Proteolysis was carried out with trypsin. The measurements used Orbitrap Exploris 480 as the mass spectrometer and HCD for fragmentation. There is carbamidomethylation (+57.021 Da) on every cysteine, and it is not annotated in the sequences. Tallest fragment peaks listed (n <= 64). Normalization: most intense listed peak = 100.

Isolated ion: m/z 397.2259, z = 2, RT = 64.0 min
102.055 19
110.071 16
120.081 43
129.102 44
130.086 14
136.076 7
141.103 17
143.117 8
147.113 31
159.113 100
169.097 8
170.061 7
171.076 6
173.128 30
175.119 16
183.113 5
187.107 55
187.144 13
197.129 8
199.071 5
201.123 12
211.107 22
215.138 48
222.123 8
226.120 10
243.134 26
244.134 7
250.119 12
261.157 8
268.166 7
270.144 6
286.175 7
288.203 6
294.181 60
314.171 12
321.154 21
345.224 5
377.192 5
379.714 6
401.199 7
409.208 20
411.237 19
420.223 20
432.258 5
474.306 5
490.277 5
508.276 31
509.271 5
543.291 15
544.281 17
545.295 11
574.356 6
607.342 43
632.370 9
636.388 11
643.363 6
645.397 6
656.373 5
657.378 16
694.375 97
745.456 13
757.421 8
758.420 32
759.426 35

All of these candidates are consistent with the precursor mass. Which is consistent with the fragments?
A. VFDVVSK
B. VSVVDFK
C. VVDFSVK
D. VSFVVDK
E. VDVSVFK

Choice B (VSVVDFK). Matching the b and y ions to the spectrum gives 2 for A, 8 for B, 3 for C, 4 for D and 5 for E.

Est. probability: 99%
Annotation: 120.081 (imm F) | 129.102 (y1-H2O) | 130.086 (y1-NH3) | 147.113 (y1) | 159.113 (a2) | 169.097 (b2-H2O) | 187.107 (b2) | 268.166 (b3-H2O) | 286.175 (b3) | 294.181 (y2) | 314.171 (internal-VVD) | 401.199 (internal-SVVD) | 409.208 (y3) | 508.276 (y4) | 607.342 (y5) | 694.375 (y6)